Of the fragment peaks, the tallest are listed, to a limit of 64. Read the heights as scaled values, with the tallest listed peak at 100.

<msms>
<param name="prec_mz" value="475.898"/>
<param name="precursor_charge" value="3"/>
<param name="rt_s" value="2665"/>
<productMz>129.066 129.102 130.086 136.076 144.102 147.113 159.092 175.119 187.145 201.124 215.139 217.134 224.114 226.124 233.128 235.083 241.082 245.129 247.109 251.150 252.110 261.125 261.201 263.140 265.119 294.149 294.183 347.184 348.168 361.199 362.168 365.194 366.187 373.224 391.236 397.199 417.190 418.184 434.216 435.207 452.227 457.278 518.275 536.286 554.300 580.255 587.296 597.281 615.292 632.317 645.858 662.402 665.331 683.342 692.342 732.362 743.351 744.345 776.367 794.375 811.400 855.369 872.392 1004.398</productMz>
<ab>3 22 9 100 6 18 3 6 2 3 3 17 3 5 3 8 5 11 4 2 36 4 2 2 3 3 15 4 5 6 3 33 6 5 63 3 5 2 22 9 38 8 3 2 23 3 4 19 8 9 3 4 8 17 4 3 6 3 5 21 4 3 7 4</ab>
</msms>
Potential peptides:
  NHISYQEYPFK [99%]
PTMs: none | Formula: C67H92N16O19 | Monoisotopic mass: 1424.6725 Da | Matched intensity: 81% | Bonds covered: 9 of 10 | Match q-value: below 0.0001 | Protein: UDP-GalNAc:beta-1,3-N-acetylgalactosaminyltransferase 1 (B3galnt1, Q920V1) | Location: 222-232 | Protein's organism: Mus musculus | Precursor neutral mass: 1424.672 Da | Residues the ladder does not order: N1-H2
Fragment matches: {"y(1)": 147.113, "y(2)": 294.183, "y(3)": 391.236, "y(4)": 554.300, "y(5)": 683.342, "y(6)": 811.400, "b(2)": 252.110, "b(3)": 365.194, "b(4)": 452.227, "b(5)": 615.292, "b(6)": 743.351, "b(7)": 872.392, "y(1)-H2O": 129.102, "y(1)-NH3": 130.086, "y(3)-H2O": 373.224, "y(4)-H2O": 536.286, "y(5)-H2O": 665.331, "y(6)-NH3": 794.375, "y(6)-H2O²⁺": 397.199, "b(2)-NH3": 235.083, "b(3)-H2O": 347.184, "b(3)-NH3": 348.168, "b(4)-H2O": 434.216, "b(5)-H2O": 597.281, "b(7)-NH3": 855.369, "a(2)": 224.114, "a(5)": 587.296, "int(IS)": 201.124, "int(PF-CO)": 217.134, "int(YP-CO)": 233.128, "int(PF)": 245.129, "int(HI)": 251.150, "int(YP)": 261.125, "immonium Y": 136.076, "b(6) iso1": 744.345}

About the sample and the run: The sample analysed here came from Mus musculus. Experimental condition: material: placental extracellular vesicles; time: embryonic day 10.5; extract: size exclusion chromatography EVs, gel band. Proteins were digested with trypsin. Acquisition instrument: Orbitrap Fusion.